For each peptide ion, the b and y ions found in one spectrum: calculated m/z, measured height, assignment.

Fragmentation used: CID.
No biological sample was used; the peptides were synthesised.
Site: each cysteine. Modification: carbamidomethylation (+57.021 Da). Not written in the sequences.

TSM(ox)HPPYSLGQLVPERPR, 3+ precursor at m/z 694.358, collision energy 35
* mass:214.6400 intensity:1 annotation:y3++
* mass:237.0943 intensity:1 annotation:b4++
* mass:272.1717 intensity:1 annotation:y2
* mass:279.1613 intensity:1 annotation:y4++
* mass:327.6877 intensity:2 annotation:y5++
* mass:334.1471 intensity:1 annotation:b6++
* mass:336.1224 intensity:2 annotation:b3
* mass:377.2219 intensity:1 annotation:y6++
* mass:415.6787 intensity:1 annotation:b7++
* mass:428.2728 intensity:1 annotation:y3
* mass:433.7640 intensity:1 annotation:y7++
* mass:459.1947 intensity:1 annotation:b8++
* mass:473.1813 intensity:7 annotation:b4
* mass:515.7368 intensity:1 annotation:b9++
* mass:526.3040 intensity:1 annotation:y9++
* mass:544.2475 intensity:1 annotation:b10++
* mass:557.3154 intensity:1 annotation:y4
* mass:570.2341 intensity:1 annotation:b5
* mass:582.8460 intensity:9 annotation:y10++
* mass:608.2768 intensity:1 annotation:b11++
* mass:626.3621 intensity:2 annotation:y11++
* mass:654.3682 intensity:11 annotation:y5
* mass:664.8188 intensity:3 annotation:b12++
* mass:667.2868 intensity:3 annotation:b6
* mass:714.3530 intensity:1 annotation:b13++
* mass:753.4366 intensity:1 annotation:y6
* mass:756.4201 intensity:10 annotation:y13++
* mass:804.9465 intensity:100 annotation:y14++
* mass:827.4007 intensity:1 annotation:b15++
* mass:830.3502 intensity:1 annotation:b7
* mass:866.5207 intensity:1 annotation:y7
* mass:873.4759 intensity:17 annotation:y15++
* mass:905.4512 intensity:1 annotation:b16++
* mass:917.3822 intensity:1 annotation:b8
* mass:946.9936 intensity:2 annotation:y16++
* mass:953.9777 intensity:1 annotation:b17++
* mass:990.5096 intensity:1 annotation:y17++
* mass:994.5792 intensity:1 annotation:y8
* mass:1030.4662 intensity:1 annotation:b9
* mass:1051.6007 intensity:1 annotation:y9
* mass:1087.4877 intensity:1 annotation:b10
* mass:1164.6848 intensity:1 annotation:y10
* mass:1215.5463 intensity:1 annotation:b11
* mass:1251.7168 intensity:1 annotation:y11
* mass:1328.6304 intensity:1 annotation:b12
* mass:1427.6987 intensity:1 annotation:b13
* mass:1511.8329 intensity:1 annotation:y13
* mass:1653.7941 intensity:1 annotation:b15

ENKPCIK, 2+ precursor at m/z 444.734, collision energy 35
* mass:147.1128 intensity:28 annotation:y1
* mass:235.1239 intensity:3 annotation:b4++
* mass:244.0928 intensity:100 annotation:b2
* mass:259.1438 intensity:3 annotation:y4++
* mass:260.1969 intensity:10 annotation:y2
* mass:315.1392 intensity:4 annotation:b5++
* mass:323.1913 intensity:2 annotation:y5++
* mass:371.6812 intensity:5 annotation:b6++
* mass:372.1878 intensity:3 annotation:b3
* mass:380.2127 intensity:4 annotation:y6++
* mass:469.2405 intensity:1 annotation:b4
* mass:629.2712 intensity:28 annotation:b5
* mass:645.3752 intensity:27 annotation:y5
* mass:742.3552 intensity:30 annotation:b6
* mass:759.4182 intensity:3 annotation:y6

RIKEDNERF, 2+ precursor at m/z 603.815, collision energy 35
* mass:270.1924 intensity:5 annotation:b2
* mass:322.1874 intensity:22 annotation:y2
* mass:378.7036 intensity:1 annotation:b6++
* mass:398.2874 intensity:10 annotation:b3
* mass:443.2249 intensity:5 annotation:b7++
* mass:451.2299 intensity:2 annotation:y3
* mass:469.2223 intensity:1 annotation:y7++
* mass:521.2755 intensity:65 annotation:b8++
* mass:525.7643 intensity:6 annotation:y8++
* mass:527.3300 intensity:13 annotation:b4
* mass:565.2729 intensity:100 annotation:y4
* mass:642.3569 intensity:87 annotation:b5
* mass:680.2998 intensity:17 annotation:y5
* mass:756.3999 intensity:4 annotation:b6
* mass:809.3424 intensity:6 annotation:y6
* mass:885.4424 intensity:23 annotation:b7
* mass:937.4374 intensity:9 annotation:y7
* mass:1050.5215 intensity:11 annotation:y8

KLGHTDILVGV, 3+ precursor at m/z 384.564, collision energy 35
* mass:118.0863 intensity:3 annotation:y1
* mass:150.1075 intensity:1 annotation:b3++
* mass:175.1077 intensity:21 annotation:y2
* mass:218.6370 intensity:1 annotation:b4++
* mass:242.1863 intensity:1 annotation:b2
* mass:269.1608 intensity:1 annotation:b5++
* mass:274.1761 intensity:4 annotation:y3
* mass:299.2078 intensity:1 annotation:b3
* mass:326.6743 intensity:4 annotation:b6++
* mass:387.2602 intensity:1 annotation:y4
* mass:427.2425 intensity:1 annotation:y8++
* mass:436.2667 intensity:1 annotation:b4
* mass:439.7584 intensity:13 annotation:b8++
* mass:489.2926 intensity:100 annotation:b9++
* mass:500.3443 intensity:1 annotation:y5
* mass:512.2953 intensity:1 annotation:y10++
* mass:517.8033 intensity:82 annotation:b10++
* mass:537.3143 intensity:1 annotation:b5
* mass:615.3712 intensity:1 annotation:y6
* mass:652.3413 intensity:1 annotation:b6
* mass:765.4254 intensity:1 annotation:b7
* mass:878.5094 intensity:1 annotation:b8

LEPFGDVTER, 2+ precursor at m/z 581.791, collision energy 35
* mass:175.1190 intensity:1 annotation:y1
* mass:243.1339 intensity:5 annotation:b2
* mass:304.1616 intensity:1 annotation:y2
* mass:310.1559 intensity:1 annotation:y5++
* mass:338.6667 intensity:1 annotation:y6++
* mass:340.1867 intensity:1 annotation:b3
* mass:405.2092 intensity:1 annotation:y3
* mass:460.7273 intensity:100 annotation:y8++
* mass:487.2551 intensity:1 annotation:b4
* mass:504.2776 intensity:1 annotation:y4
* mass:525.2485 intensity:1 annotation:y9++
* mass:544.2766 intensity:1 annotation:b5
* mass:619.3046 intensity:1 annotation:y5
* mass:659.3035 intensity:1 annotation:b6
* mass:676.3260 intensity:2 annotation:y6
* mass:758.3719 intensity:1 annotation:b7
* mass:823.3945 intensity:1 annotation:y7
* mass:859.4196 intensity:1 annotation:b8
* mass:920.4472 intensity:18 annotation:y8
* mass:988.4622 intensity:1 annotation:b9
* mass:1049.4899 intensity:1 annotation:y9

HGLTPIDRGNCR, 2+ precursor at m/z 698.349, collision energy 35
* mass:195.0876 intensity:1 annotation:b2
* mass:308.1717 intensity:9 annotation:b3
* mass:310.1818 intensity:1 annotation:b6++
* mass:335.1496 intensity:3 annotation:y2
* mass:367.6952 intensity:1 annotation:b7++
* mass:389.1747 intensity:1 annotation:y6++
* mass:409.2194 intensity:15 annotation:b4
* mass:445.7167 intensity:1 annotation:y7++
* mass:445.7458 intensity:1 annotation:b8++
* mass:449.1925 intensity:2 annotation:y3
* mass:474.2565 intensity:1 annotation:b9++
* mass:494.2431 intensity:9 annotation:y8++
* mass:506.2140 intensity:54 annotation:y4
* mass:506.2722 intensity:54 annotation:b5
* mass:531.2780 intensity:2 annotation:b10++
* mass:544.7669 intensity:16 annotation:y9++
* mass:601.3090 intensity:16 annotation:y10++
* mass:611.2933 intensity:12 annotation:b11++
* mass:619.3562 intensity:8 annotation:b6
* mass:629.8197 intensity:21 annotation:y11++
* mass:662.3151 intensity:93 annotation:y5
* mass:734.3832 intensity:100 annotation:b7
* mass:777.3420 intensity:2 annotation:y6
* mass:890.4261 intensity:7 annotation:y7
* mass:890.4843 intensity:7 annotation:b8
* mass:947.5057 intensity:1 annotation:b9
* mass:987.4789 intensity:10 annotation:y8
* mass:1061.5487 intensity:4 annotation:b10
* mass:1088.5266 intensity:2 annotation:y9
* mass:1201.6106 intensity:1 annotation:y10
* mass:1221.5793 intensity:5 annotation:b11
* mass:1258.6321 intensity:1 annotation:y11

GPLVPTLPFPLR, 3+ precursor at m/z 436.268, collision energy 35
* mass:155.0815 intensity:3 annotation:b2
* mass:175.1190 intensity:3 annotation:y1
* mass:193.1315 intensity:5 annotation:y3++
* mass:268.1656 intensity:4 annotation:b3
* mass:288.2030 intensity:4 annotation:y2
* mass:315.1921 intensity:100 annotation:y5++
* mass:367.2340 intensity:18 annotation:b4
* mass:385.2558 intensity:50 annotation:y3
* mass:422.2580 intensity:3 annotation:y7++
* mass:464.2867 intensity:1 annotation:b5
* mass:470.7844 intensity:3 annotation:y8++
* mass:520.3186 intensity:1 annotation:y9++
* mass:532.3242 intensity:17 annotation:y4
* mass:565.3344 intensity:1 annotation:b6
* mass:576.8606 intensity:1 annotation:y10++
* mass:625.3870 intensity:1 annotation:y11++
* mass:629.3770 intensity:65 annotation:y5
* mass:678.4185 intensity:2 annotation:b7
* mass:742.4610 intensity:1 annotation:y6
* mass:775.4713 intensity:1 annotation:b8
* mass:922.5397 intensity:1 annotation:b9

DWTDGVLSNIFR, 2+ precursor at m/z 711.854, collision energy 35
* mass:302.1135 intensity:14 annotation:b2
* mass:322.1874 intensity:22 annotation:y2
* mass:375.2189 intensity:3 annotation:y6++
* mass:403.1612 intensity:10 annotation:b3
* mass:435.2714 intensity:19 annotation:y3
* mass:453.2638 intensity:4 annotation:y8++
* mass:518.1882 intensity:14 annotation:b4
* mass:549.3143 intensity:49 annotation:y4
* mass:561.3011 intensity:22 annotation:y10++
* mass:575.2096 intensity:21 annotation:b5
* mass:636.3464 intensity:96 annotation:y5
* mass:654.3408 intensity:25 annotation:y11++
* mass:674.2780 intensity:77 annotation:b6
* mass:749.4304 intensity:100 annotation:y6
* mass:787.3621 intensity:52 annotation:b7
* mass:848.4988 intensity:13 annotation:y7
* mass:874.3941 intensity:31 annotation:b8
* mass:905.5203 intensity:30 annotation:y8
* mass:988.4371 intensity:13 annotation:b9
* mass:1020.5472 intensity:24 annotation:y9
* mass:1101.5211 intensity:21 annotation:b10
* mass:1121.5950 intensity:34 annotation:y10
* mass:1248.5895 intensity:8 annotation:b11
* mass:1307.6743 intensity:1 annotation:y11

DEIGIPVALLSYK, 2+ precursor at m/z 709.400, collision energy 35
* mass:245.0768 intensity:4 annotation:b2
* mass:310.1761 intensity:1 annotation:y2
* mass:347.7103 intensity:1 annotation:y6++
* mass:358.1609 intensity:5 annotation:b3
* mass:397.2082 intensity:4 annotation:y3
* mass:397.2445 intensity:4 annotation:y7++
* mass:415.1823 intensity:14 annotation:b4
* mass:445.7709 intensity:1 annotation:y8++
* mass:502.3130 intensity:1 annotation:y9++
* mass:510.2922 intensity:11 annotation:y4
* mass:528.2664 intensity:31 annotation:b5
* mass:587.3657 intensity:9 annotation:y11++
* mass:623.3763 intensity:1 annotation:y5
* mass:625.3192 intensity:1 annotation:b6
* mass:651.8870 intensity:1 annotation:y12++
* mass:694.4134 intensity:2 annotation:y6
* mass:724.3876 intensity:1 annotation:b7
* mass:793.4818 intensity:1 annotation:y7
* mass:795.4247 intensity:1 annotation:b8
* mass:890.5346 intensity:100 annotation:y8
* mass:908.5088 intensity:3 annotation:b9
* mass:1003.6187 intensity:3 annotation:y9
* mass:1021.5928 intensity:2 annotation:b10
* mass:1060.6401 intensity:15 annotation:y10
* mass:1108.6249 intensity:1 annotation:b11
* mass:1173.7241 intensity:2 annotation:y11
* mass:1271.6882 intensity:1 annotation:b12

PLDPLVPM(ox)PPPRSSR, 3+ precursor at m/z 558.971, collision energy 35
* mass:175.0951 intensity:1 annotation:y3++
* mass:175.1190 intensity:1 annotation:y1
* mass:211.1441 intensity:8 annotation:b2
* mass:253.1457 intensity:1 annotation:y4++
* mass:262.1510 intensity:1 annotation:y2
* mass:326.1711 intensity:42 annotation:b3
* mass:349.1830 intensity:1 annotation:y3
* mass:350.1985 intensity:1 annotation:y6++
* mass:398.7249 intensity:1 annotation:y7++
* mass:423.2238 intensity:2 annotation:b4
* mass:472.2426 intensity:1 annotation:y8++
* mass:520.7689 intensity:28 annotation:y9++
* mass:536.3079 intensity:3 annotation:b5
* mass:570.3032 intensity:9 annotation:y10++
* mass:602.3369 intensity:1 annotation:y5
* mass:626.8452 intensity:7 annotation:y11++
* mass:635.3763 intensity:8 annotation:b6
* mass:663.8655 intensity:1 annotation:b12++
* mass:675.3715 intensity:99 annotation:y12++
* mass:699.3896 intensity:1 annotation:y6
* mass:707.3816 intensity:1 annotation:b13++
* mass:732.4291 intensity:2 annotation:b7
* mass:732.8850 intensity:100 annotation:y13++
* mass:750.8976 intensity:1 annotation:b14++
* mass:789.4271 intensity:8 annotation:y14++
* mass:796.4424 intensity:1 annotation:y7
* mass:879.4645 intensity:1 annotation:b8
* mass:943.4778 intensity:1 annotation:y8
* mass:976.5172 intensity:1 annotation:b9
* mass:1040.5305 intensity:1 annotation:y9